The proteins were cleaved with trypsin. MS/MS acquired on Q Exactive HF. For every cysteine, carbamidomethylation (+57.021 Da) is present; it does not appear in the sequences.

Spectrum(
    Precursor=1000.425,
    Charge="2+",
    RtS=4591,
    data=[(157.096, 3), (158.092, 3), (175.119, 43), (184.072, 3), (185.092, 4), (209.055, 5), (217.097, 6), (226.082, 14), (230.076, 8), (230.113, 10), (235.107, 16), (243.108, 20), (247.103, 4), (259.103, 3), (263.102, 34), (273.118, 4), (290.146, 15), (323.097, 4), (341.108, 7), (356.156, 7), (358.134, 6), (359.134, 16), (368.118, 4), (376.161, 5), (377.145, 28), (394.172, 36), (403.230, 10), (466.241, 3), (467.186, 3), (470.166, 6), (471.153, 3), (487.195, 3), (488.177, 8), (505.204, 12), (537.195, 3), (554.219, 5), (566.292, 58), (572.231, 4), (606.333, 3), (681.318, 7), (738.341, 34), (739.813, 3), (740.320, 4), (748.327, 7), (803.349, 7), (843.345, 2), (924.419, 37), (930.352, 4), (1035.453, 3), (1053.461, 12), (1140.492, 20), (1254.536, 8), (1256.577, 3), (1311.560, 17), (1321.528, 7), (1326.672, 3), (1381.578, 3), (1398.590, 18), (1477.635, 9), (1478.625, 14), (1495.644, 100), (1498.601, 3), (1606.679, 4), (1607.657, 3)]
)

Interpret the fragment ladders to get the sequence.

Precursor (2+) at m/z 1000.425: neutral mass 1998.835 Da.

Starting from water plus a proton (19.018), the y series reads from the C-terminus:
y1 175.119: +156.101 = R
y2 290.146: +115.027 = D
y3 403.230: +113.084 = L/I
y4 566.292: +163.062 = Y
y5 681.318: +115.026 = D
y6 738.341: +57.023 = G
y7 924.419: +186.078 = W
y8 1053.461: +129.042 = E
y9 1140.492: +87.031 = S
y10 1254.536: +114.044 = N
y11 1311.560: +57.024 = G
y12 1398.590: +87.030 = S
y13 1495.644: +97.054 = P
Spacing between the final y ion and MH+: 504.20 = a stretch of undetermined residues

Starting from a proton (1.007), the b series reads from the N-terminus:
b2 263.102: +262.095 = maybe D + F, or M + M; order not shown
b3 377.145: +114.043 = N
b4 505.204: +128.059 = Q

What the steps support is <262.095>NQPSGNSEWGDYLDR; they leave the rest open. L stands for leucine or isoleucine, which have the same mass.

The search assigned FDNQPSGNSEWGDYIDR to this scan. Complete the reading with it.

Gap 262.095 -> FD (262.095)
The peptide's calculated mass is 1998.834 Da.

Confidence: confident
Marked peaks:
int PS-28	157.096
y1-17	158.092
y1	175.119
int PS	185.092
int DN	230.076
a2	235.107
int NQ	243.108
int SGN	259.103
b2	263.102
y2-17	273.118
y2	290.146
int PSGN	356.156
int DNQ	358.134
b3-18	359.134
b3	377.145
y3	403.230
b4-18	487.195
b4-17	488.177
b4	505.204
y4	566.292
int PSGNSE	572.231
y5	681.318
y6	738.341
y13-17^2	739.813
y13-17^2 iso1	740.320
y13^2	748.327
y14-18^2	803.349
y7	924.419
b9-17	930.352
y8-18	1035.453
y8	1053.461
y9	1140.492
y10	1254.536
y11	1311.560
y12	1398.590
y13-18	1477.635
y13-17	1478.625
y13	1495.644
y14-17	1606.679